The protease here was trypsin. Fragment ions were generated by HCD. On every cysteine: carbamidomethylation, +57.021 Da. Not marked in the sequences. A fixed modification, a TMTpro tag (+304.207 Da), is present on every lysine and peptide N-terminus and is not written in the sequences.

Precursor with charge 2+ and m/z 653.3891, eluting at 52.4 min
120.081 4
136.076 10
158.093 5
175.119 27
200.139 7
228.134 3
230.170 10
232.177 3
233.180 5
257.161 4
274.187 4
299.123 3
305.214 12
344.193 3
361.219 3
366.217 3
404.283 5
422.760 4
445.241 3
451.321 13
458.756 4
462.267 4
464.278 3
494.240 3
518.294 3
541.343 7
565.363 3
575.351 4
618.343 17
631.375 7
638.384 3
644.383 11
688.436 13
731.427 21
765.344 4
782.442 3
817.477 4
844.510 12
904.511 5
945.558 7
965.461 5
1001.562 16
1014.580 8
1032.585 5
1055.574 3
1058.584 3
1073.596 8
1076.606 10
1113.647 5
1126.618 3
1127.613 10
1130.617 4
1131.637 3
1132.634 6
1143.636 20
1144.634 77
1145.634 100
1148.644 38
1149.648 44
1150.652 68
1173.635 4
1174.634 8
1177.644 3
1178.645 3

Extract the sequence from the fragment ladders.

In neutral form, the 2+ precursor at m/z 653.3891 has a mass of 1304.764 Da.

y ions: C-terminus first, starting mass water plus a proton (19.018):
y1 175.119: +156.101 = R
y2 274.187: +99.068 = V
y3 361.219: +87.032 = S
y4 462.267: +101.048 = T
y5 575.351: +113.084 = L/I
y6 688.436: +113.085 = L/I
y7 817.477: +129.041 = E
y8 904.511: +87.034 = S
Delta mass, final y ion to intact peptide (MH+): 401.26 = P with the terminal +304.21

Start at 1.007 (a proton) and follow the b series from the N-terminus:
b? 618.343: +617.336 = an unread stretch
b? 731.427: +113.084 = L/I
b? 844.510: +113.083 = L/I
b? 945.558: +101.048 = T
b? 1032.585: +87.027 = S
Whole peptide (MH+, less water) minus the last b ion: 255.18 = perhaps R + V (order unknown)

Match: PSELLTSVR, calculated mass 1304.762 Da. The masses do not tell L from I, so that choice is not read from the ladders.

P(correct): 99%
Ion assignments: y1 175.119, y2 274.187, y3 361.219, y4 462.267, y5 575.351, y6 688.436, y7 817.477, y8 904.511, b3 618.343, b4 731.427, b5 844.510, b6 945.558, b7 1032.585, y1-NH3 158.093, y2-NH3 257.161, y3-NH3 344.193, y4-NH3 445.241, b7-H2O 1014.580, b8-H2O 1113.647, precursor-H2O++ 644.383, cleaved tag 305.214